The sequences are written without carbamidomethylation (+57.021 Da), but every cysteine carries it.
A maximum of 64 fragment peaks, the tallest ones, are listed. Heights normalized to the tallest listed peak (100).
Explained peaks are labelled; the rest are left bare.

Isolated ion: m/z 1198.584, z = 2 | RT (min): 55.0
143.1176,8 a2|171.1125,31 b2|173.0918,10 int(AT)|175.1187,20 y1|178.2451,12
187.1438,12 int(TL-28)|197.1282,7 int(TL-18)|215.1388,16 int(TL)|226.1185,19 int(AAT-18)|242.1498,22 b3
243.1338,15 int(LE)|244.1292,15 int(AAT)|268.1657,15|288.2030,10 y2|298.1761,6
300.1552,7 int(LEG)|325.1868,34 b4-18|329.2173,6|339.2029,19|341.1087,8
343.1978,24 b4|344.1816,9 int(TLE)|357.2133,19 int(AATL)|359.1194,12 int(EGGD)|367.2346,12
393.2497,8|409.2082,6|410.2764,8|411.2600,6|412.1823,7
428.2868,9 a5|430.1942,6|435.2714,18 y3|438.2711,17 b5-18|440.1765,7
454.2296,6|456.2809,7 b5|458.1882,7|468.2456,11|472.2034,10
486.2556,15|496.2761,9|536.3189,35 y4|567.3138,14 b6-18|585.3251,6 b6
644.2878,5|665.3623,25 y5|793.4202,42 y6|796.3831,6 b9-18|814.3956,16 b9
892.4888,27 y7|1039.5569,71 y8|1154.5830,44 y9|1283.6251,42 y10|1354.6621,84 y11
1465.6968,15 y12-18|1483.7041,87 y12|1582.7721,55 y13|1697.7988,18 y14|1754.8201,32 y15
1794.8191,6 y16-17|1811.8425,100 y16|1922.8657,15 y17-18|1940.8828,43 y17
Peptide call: VAATLEGGDVEAEDFVQETFLR
ID confidence: 99%
Formula: C105H162N26O38
Backbone bonds with an ion: 20 of 21
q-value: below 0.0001
Residues whose order the peaks leave open: V1-A2

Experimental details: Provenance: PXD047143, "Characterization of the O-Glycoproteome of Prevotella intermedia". The analysed material came from Prevotella intermedia ATCC 25611 = DSM 20706. Sample details: strain: ATCC 25611. Proteins were proteolysed with trypsin. Acquisition instrument: Orbitrap Fusion Lumos.